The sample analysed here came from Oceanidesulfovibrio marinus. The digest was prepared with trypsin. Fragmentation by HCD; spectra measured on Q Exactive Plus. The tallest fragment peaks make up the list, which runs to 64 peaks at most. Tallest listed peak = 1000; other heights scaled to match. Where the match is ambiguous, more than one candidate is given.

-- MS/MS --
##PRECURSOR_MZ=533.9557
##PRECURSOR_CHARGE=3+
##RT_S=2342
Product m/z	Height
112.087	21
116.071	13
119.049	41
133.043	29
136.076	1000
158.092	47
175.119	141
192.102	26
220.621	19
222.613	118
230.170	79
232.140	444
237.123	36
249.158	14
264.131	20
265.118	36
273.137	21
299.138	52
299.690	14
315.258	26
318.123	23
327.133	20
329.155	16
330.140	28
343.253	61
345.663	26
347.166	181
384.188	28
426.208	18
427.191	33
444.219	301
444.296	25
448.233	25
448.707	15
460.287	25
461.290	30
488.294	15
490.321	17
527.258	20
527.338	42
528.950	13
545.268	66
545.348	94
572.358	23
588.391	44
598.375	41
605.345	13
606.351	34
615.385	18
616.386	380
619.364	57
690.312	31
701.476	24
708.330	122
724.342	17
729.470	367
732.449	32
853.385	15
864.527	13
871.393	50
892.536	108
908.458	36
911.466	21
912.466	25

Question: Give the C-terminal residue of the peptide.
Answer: Arginine, i.e. R.

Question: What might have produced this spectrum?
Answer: (tmt)-LTTALYYTPN(deam)GR (99%)

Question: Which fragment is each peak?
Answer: 112.087 [Imm-R-17]; 136.076 [Imm-Y]; 158.092 [y1-17]; 175.119 [y1]; 222.613 [y4^2]; 230.170 [whole tag]; 232.140 [y2]; 237.123 [internal YT-28]; 264.131 [y5-18^2]; 265.118 [internal YT]; 273.137 [y5^2]; 299.138 [internal YY-28]; 315.258 [a1]; 327.133 [internal YY]; 329.155 [y3-18]; 330.140 [y3-17]; 343.253 [b1]; 345.663 [y6-18^2]; 347.166 [y3]; 426.208 [y4-18]; 427.191 [y4-17]; 444.219 [y4]; 527.258 [y5-18]; 527.338 [b3-18]; 545.268 [y5]; 545.348 [b3]; 588.391 [a4]; 598.375 [b4-18]; 616.386 [b4]; 690.312 [y6-18]; 701.476 [a5]; 708.330 [y6]; 729.470 [b5]; 853.385 [y7-18]; 871.393 [y7]; 892.536 [b6]

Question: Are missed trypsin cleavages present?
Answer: The peptide contains none.

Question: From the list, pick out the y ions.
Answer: y1, y2, y3, y4, y5, y6 and y7.